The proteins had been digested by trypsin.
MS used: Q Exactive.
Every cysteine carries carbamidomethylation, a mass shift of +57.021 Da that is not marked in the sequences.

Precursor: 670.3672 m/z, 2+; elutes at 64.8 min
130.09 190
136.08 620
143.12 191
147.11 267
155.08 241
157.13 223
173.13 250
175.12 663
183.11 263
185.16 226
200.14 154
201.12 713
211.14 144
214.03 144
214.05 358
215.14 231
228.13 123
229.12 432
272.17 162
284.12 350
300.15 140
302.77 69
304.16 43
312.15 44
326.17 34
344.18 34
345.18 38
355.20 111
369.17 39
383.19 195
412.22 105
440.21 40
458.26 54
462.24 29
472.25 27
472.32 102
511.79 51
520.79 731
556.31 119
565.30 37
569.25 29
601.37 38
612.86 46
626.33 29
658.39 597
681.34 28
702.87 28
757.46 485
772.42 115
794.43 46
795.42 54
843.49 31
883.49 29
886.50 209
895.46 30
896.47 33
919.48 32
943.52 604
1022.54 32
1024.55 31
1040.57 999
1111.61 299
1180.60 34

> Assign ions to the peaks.
175.12 [y1+ +R], 472.32 [y4+ +LLA], 601.37 [y5+ +E], 658.39 [y6+ +G], 757.46 [y7+ +V], 886.50 [y8+ +E], 943.52 [y9+ +G], 1040.57 [y10+ +P], 520.79 [y10++], 1111.61 [y11+ +A], 556.31 [y11++], 229.12 [b2+ +EV], 300.15 [b3+ +A], 511.79 [y10-H2O++], 201.12 [a2+], 155.08 [internal-PG], 284.12 [internal-PGE], 383.19 [internal-PGEV], 440.21 [internal-PGEVG], 569.25 [internal-PGEVGE]

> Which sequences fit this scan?
EVAPGEVGELLAR [0.98]

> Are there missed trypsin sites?
No missed sites.

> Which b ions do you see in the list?
b2 and b3.

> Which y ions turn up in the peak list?
y1, y4, y5, y6, y7, y8, y9, y10 and y11.

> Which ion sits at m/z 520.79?
m/z 520.79 corresponds to y10++, i.e. the last 10 residues (PGEVGELLAR), charge 2+.